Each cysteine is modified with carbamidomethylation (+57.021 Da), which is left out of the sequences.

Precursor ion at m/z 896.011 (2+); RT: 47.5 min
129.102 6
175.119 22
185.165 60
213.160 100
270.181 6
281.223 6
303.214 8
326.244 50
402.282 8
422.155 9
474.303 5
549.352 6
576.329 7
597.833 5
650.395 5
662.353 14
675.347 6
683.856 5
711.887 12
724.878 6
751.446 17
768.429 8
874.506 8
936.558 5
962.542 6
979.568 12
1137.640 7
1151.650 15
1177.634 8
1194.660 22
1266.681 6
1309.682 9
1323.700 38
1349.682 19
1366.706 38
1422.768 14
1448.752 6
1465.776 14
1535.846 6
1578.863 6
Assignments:
* 175.119 = y1 +R
* 303.214 = y2 +K
* 402.282 = y3 +V
* 549.352 = y4 +F
* 650.395 = y5 +T
* 751.446 = y6 +T
* 979.568 = y8 +GK(carb)
* 1137.640 = y10 +GT
* 1194.660 = y11 +G
* 597.833 = y11^2
* 1309.682 = y12 +D
* 1366.706 = y13 +G
* 683.856 = y13^2
* 1465.776 = y14 +V
* 1578.863 = y15 +L
* 213.160 = b2 +LV
* 326.244 = b3 +L
* 962.542 = y8-NH3
* 1177.634 = y11-NH3
* 1349.682 = y13-NH3
* 675.347 = y13-NH3^2
* 1448.752 = y14-NH3
* 724.878 = y14-NH3^2
* 185.165 = a2
* 270.181 = int LVG
Likeliest peptide: LVLVGDGGTGK(carb)TTFVKR
Conf.: 0.90
Other possibilities: (carb)-LVLVGDGGTGKTTFVKR 0.05
PTMs: carbamylation on K11 | Monoisotopic mass: 1790.0050 Da | Cleavages seen: 13 of 16 | Protein match: GTP-binding nuclear protein Ran (RAN, P62826)

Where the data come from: Sample origin: Homo sapiens. Conditions of this sample: clinical group: histologically normal; time: fetal; material: ovary; extract: basic reversed-phase peptide fractionation; method: basic reversed-phase fractionation, LTQ Orbitrap Elite; fraction: 15. Proteins were proteolysed with trypsin. Note that fragmentation was by HCD.